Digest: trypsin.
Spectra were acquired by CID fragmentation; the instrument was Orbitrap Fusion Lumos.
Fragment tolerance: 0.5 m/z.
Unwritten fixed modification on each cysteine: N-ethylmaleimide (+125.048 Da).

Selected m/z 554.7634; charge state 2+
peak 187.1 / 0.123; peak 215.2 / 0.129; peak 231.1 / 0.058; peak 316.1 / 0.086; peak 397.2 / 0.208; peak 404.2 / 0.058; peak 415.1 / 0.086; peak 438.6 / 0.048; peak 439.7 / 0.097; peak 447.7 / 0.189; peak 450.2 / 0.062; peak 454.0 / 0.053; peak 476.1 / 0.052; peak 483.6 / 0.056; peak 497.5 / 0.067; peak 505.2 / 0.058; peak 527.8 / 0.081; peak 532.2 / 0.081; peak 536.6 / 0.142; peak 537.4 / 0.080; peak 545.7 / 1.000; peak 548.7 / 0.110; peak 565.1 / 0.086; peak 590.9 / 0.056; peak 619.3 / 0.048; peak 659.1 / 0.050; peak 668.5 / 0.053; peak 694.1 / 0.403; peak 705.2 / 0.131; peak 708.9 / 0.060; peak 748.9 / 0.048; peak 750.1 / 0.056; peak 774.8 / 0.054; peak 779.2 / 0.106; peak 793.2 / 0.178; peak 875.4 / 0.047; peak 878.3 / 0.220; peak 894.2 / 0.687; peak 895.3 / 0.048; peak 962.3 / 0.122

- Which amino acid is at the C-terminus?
  Lysine (K)

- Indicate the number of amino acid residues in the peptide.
  A total of 10 residues.

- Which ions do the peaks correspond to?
  * 450.2 = y4
* 565.1 = y5 +D
* 694.1 = y6 +E
* 793.2 = y7 +V
* 894.2 = y8 +T
* 447.7 = y8^2
* 215.2 = b2 +DV
* 316.1 = b3 +T
* 415.1 = b4 +V
* 659.1 = b6 +ED
* 962.3 = b9 +TAM
* 438.6 = y8-H2O^2
* 187.1 = a2
* 397.2 = b4-H2O or y7^2
* 545.7 = p-H2O^2
* 895.3 = y8 M+1

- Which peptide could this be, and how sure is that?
  DVTVEDTAMK
Reliability: confident

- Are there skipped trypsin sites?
  Count: 0.

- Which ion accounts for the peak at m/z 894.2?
  m/z 894.2 = y8; the last 8 residues (TVEDTAMK), charge 1+.

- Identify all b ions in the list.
  b2, b3, b4, b6 and b9.

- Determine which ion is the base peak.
  Peak m/z 545.7 -> p-H2O^2: the whole peptide after loss of water.